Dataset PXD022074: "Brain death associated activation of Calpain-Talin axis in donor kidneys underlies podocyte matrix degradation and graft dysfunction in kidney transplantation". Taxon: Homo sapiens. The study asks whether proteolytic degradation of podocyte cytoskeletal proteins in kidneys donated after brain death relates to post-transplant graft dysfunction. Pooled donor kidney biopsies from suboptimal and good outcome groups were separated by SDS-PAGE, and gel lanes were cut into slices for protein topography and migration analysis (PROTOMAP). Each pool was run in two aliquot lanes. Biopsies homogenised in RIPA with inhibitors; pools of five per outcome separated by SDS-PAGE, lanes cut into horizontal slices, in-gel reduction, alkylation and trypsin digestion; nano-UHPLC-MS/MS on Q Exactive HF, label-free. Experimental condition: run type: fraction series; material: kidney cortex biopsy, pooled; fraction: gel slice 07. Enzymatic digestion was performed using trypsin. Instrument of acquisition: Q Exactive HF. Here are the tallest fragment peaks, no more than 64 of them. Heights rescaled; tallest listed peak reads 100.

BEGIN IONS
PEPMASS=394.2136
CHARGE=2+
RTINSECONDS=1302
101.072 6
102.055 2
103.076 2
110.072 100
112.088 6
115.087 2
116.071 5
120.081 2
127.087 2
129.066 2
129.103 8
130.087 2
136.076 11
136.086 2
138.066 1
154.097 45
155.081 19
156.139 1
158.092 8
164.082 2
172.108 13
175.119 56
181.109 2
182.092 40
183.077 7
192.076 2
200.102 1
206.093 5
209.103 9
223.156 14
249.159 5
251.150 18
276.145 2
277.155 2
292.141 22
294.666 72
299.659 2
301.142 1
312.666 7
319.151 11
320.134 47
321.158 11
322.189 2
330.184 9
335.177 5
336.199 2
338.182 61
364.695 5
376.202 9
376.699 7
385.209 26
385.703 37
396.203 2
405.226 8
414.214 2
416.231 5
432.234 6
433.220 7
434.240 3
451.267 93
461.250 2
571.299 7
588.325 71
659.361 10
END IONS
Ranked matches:
* GAAEAGRR (prob. 0.45)
* QAERGAR (prob. 0.05)
More than one sequence is compatible with the scan.
Neutral mass: 786.413 Da
Explained peaks for the leading candidate: 101.072 is a2; 102.055 is imm(E); 112.088 is imm(R-NH3); 129.066 is b2; 158.092 is y1-NH3; 172.108 is a3; 175.119 is y1; 182.092 is b3-H2O; 200.102 is b3; 294.666 is y5^2+; 330.184 is y6^2+; 385.209 is p-H2O^2+; 385.703 is p-NH3^2+; 571.299 is y5-NH3; 588.325 is y5; 659.361 is y6